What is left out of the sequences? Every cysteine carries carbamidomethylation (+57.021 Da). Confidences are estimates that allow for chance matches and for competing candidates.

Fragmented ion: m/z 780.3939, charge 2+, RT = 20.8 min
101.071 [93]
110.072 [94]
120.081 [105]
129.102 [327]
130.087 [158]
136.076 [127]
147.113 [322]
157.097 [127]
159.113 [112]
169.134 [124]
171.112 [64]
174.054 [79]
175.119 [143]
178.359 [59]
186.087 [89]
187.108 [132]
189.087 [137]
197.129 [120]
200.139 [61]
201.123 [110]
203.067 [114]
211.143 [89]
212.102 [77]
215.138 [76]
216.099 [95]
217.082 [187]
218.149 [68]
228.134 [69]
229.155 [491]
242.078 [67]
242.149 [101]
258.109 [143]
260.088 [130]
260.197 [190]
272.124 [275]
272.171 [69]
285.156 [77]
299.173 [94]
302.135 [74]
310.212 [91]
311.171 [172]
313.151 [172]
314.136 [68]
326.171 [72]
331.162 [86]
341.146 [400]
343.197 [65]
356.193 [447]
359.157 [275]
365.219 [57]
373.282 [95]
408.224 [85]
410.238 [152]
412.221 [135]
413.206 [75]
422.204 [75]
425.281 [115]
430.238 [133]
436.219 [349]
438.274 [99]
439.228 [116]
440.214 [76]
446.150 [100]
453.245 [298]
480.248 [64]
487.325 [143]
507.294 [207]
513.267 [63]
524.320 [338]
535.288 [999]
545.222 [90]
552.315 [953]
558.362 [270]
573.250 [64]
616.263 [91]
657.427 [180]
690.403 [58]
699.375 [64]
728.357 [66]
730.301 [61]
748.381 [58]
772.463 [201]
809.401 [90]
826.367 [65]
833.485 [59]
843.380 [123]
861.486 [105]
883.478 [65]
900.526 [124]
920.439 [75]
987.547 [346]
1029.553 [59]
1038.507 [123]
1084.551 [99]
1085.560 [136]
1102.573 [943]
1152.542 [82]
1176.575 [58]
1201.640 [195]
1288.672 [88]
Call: VGDSVDSQDVANIIK
Probability correct: 90%
Intensity explained: 34%
Cleavages seen: 12 of 14
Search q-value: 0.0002
Source protein: Outer membrane protein assembly factor BamA (bamA, Q9KPW0)
Protein positions: 50-64
Organism: Vibrio cholerae
Neutral mass: 1558.773 Da
Assigned peaks:
- Q immonium, 101.071
- a2, 129.102
- y1-17, 130.087
- y1, 147.113
- b2, 157.097
- int(GDS-18), 242.078
- int(GDS), 260.088
- y2, 260.197
- b3, 272.124
- int(VAN), 285.156
- int(ANI), 299.173
- int(DSV), 302.135
- a4, 331.162
- b4-18, 341.146
- b4, 359.157
- y3, 373.282
- b5-18, 440.214
- int(DSQD), 446.150
- y4, 487.325
- y5, 558.362
- b6, 573.250
- y6, 657.427
- y7, 772.463
- y9, 987.547
- y10, 1102.573
- y11, 1201.640
- y12, 1288.672

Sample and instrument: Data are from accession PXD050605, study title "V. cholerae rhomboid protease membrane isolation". Sample organism: Vibrio cholerae O1 biovar El Tor str. N16961. The sample: strain: N16961; material: membrane fraction; fraction: gel band 10. Proteins were proteolysed with trypsin. Analysis was carried out on Orbitrap Fusion Lumos.